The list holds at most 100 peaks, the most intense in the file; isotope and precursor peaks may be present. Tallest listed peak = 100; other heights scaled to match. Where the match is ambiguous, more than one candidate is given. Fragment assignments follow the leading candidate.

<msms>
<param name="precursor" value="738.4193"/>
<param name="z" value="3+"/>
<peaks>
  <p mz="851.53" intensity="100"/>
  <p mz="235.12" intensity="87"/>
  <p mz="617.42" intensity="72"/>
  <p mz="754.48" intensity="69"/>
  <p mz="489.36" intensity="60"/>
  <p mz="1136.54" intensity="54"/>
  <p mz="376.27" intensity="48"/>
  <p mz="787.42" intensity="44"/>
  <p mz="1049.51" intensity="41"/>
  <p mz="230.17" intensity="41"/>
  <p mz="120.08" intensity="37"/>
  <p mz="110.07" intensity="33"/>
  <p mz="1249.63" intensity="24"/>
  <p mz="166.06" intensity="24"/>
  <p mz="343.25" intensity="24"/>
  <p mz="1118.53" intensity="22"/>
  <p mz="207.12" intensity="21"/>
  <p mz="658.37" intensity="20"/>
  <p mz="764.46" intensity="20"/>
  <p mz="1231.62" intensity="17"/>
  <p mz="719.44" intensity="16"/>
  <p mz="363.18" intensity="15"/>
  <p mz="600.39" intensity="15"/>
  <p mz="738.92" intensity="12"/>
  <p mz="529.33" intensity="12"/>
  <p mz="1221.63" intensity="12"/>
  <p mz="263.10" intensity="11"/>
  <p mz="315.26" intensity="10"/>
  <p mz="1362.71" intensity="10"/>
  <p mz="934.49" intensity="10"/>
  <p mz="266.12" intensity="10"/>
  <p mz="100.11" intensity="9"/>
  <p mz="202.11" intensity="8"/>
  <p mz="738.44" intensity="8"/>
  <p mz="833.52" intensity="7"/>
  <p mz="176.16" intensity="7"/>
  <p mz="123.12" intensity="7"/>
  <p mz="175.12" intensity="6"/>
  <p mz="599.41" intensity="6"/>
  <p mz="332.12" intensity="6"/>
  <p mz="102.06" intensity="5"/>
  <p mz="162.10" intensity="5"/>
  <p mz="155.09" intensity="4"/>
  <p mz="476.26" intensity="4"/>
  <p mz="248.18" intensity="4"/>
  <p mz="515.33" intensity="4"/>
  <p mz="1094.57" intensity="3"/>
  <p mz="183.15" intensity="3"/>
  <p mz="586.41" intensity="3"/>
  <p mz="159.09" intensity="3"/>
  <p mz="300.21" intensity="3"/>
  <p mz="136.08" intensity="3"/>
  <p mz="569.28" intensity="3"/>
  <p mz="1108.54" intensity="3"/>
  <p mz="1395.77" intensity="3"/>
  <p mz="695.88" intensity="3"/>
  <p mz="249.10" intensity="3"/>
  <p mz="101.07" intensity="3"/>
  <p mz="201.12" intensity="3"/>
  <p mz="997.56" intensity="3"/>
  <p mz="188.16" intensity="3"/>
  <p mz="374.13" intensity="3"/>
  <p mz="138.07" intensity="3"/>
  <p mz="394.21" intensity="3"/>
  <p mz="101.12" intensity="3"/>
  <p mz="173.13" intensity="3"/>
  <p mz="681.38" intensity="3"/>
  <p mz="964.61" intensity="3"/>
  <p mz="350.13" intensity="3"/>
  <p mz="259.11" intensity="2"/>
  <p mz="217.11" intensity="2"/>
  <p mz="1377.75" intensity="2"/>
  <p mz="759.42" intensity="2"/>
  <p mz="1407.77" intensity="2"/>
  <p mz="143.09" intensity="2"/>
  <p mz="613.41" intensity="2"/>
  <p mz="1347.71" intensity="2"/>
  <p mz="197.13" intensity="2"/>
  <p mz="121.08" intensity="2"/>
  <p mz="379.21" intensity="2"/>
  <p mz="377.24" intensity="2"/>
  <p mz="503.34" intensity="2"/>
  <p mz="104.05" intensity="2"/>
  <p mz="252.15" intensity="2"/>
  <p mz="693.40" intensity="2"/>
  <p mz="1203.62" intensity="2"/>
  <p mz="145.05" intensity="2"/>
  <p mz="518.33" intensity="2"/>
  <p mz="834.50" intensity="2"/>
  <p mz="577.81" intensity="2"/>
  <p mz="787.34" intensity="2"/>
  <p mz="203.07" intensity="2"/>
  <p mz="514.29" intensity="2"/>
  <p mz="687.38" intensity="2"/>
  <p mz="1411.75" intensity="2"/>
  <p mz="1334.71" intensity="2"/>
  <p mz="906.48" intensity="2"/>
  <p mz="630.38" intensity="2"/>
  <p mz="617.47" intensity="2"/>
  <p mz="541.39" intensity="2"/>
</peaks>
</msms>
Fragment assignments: Q immonium = 101.07, E immonium = 102.06, H immonium = 110.07, F immonium = 120.08, F immonium 13C = 121.08, W immonium = 159.09, internal SL-28 = 173.13, internal SL = 201.12, internal DS = 203.07, internal PH-28 = 207.12, whole tag = 230.17, internal PH = 235.12, internal FD = 263.10, internal HQ = 266.12, a1 = 315.26, internal FDS-18 = 332.12, b1 = 343.25, internal FDS = 350.13, internal PHQ = 363.18, y1 = 376.27, internal HQI = 379.21, internal IPHQ = 476.26, y2 = 489.36, b2 = 529.33, y3-18 = 599.41, y3-17 = 600.39, y3 = 617.42, a3 = 630.38, b3 = 658.37, y4 = 754.48, a4 = 759.42, b4 = 787.42, y5-17 = 834.50, y5 = 851.53, a5 = 906.48, b5 = 934.49, y6 = 964.61, b6 = 1049.51, a7 = 1108.54, b7-18 = 1118.53, b7 = 1136.54, a8 = 1221.63, b8-18 = 1231.62, b8 = 1249.63, a9 = 1334.71, b9 = 1362.71
Sequence: [+229.1629]-LWEEFDSLIPHQIK[+229.1629] (0.99)
Chemical formula: C99[13C]8H163N21[15N]2O27 | Theoretical neutral mass: 2212.2298 Da | Error: +2.8 ppm | Matched intensity: 80% | Bond coverage: 13 of 13 | Protein: Poly [ADP-ribose] polymerase (NEMVEDRAFT_v1g88877, A7RPC2) | Position in protein: 87-100

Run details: Origin (species): Nematostella vectensis. The sample: material: decellularized mesoglea (extracellular matrix). Proteolytic enzyme: trypsin. The mass spectrometer was Q Exactive.